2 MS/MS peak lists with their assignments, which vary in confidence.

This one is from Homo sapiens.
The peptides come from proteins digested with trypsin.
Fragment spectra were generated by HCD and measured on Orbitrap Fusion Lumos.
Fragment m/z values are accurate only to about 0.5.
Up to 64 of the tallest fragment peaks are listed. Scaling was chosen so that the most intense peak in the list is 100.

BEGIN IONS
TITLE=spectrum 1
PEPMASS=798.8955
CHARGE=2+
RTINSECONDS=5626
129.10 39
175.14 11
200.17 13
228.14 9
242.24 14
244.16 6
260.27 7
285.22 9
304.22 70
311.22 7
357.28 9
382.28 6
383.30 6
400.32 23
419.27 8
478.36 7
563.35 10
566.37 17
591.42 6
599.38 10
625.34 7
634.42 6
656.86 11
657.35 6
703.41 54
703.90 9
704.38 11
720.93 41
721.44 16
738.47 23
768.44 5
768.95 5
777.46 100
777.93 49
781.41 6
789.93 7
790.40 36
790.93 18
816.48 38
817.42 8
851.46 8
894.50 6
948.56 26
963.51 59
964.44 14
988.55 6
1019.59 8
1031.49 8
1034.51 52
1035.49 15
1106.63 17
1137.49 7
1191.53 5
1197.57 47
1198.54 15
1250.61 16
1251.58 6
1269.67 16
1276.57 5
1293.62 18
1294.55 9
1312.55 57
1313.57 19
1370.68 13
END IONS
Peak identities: y2 at 304.22 | y7 at 963.51 | y10 at 1312.55 | y5 at 703.41 | y8 at 1034.51 | y9 at 1197.57 | y11(2+) at 720.93 | a1 at 129.10 | y6 at 816.48 | b3 at 400.32 | y10 M+1 at 1313.57 | b10 at 1293.62 | y4 at 566.37 | y9 M+1 at 1198.54 | y8 M+1 at 1035.49 | y7 M+1 at 964.44 | y10(2+) at 656.86 | y1 at 175.14 | y9(2+) at 599.38 | b4 at 563.35 | b2 at 285.22 | b10 M+1 at 1294.55 | b8 at 1031.49 | y3 at 419.27 | y6 M+1 at 817.42 | prec-H2O(2+) at 789.93 | b3-H2O at 382.28 | b7 at 894.50 | b6 at 781.41 | b5 at 634.42 | b10-NH3 at 1276.57
Best candidate: (+43.01)-LKDYAFIHFDER
Estimated confidence: fair, 80%
Other possibilities: other [speculative, 20%]

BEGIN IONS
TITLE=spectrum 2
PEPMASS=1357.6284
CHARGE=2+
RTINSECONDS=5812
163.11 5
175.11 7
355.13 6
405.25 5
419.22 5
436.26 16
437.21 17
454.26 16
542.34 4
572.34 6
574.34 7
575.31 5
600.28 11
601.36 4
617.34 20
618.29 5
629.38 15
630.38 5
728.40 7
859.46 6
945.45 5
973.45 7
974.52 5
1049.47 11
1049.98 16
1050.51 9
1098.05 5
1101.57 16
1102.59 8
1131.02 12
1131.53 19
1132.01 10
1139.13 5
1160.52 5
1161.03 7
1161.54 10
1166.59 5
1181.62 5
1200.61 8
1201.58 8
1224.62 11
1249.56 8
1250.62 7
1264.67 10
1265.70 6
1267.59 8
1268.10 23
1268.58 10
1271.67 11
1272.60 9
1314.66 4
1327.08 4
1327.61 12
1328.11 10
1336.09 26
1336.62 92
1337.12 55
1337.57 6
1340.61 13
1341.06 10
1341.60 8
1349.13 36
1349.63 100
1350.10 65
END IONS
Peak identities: b5 at 617.34 | b4-NH3 at 437.21 | y9 at 1101.57 | b4 at 454.26 | b4-H2O at 436.26 | y5 at 629.38 | y19(2+) at 1131.02 | y11 at 1271.67 | b5-NH3 at 600.28 | y18(2+) at 1049.47 | y11 M+1 at 1272.60 | y22(2+) at 1267.59 | y10 at 1200.61 | y9 M+1 at 1102.59 | b10 at 1201.58 | y8 at 973.45 | y1 at 175.11 | y6 at 728.40 | b3 at 355.13 | y7 at 859.46 | y3 at 405.25 | b5 M+1 at 618.29 | y5 M+1 at 630.38 | y8 M+1 at 974.52 | y4 at 542.34 | b5-NH3 M+1 at 601.36 | b11 at 1314.66
Best candidate: (+43.01)-HSSVYPTQEELEAVQNMVSHTER
Estimated confidence: fair, 80%
Other possibilities: other [speculative, 20%]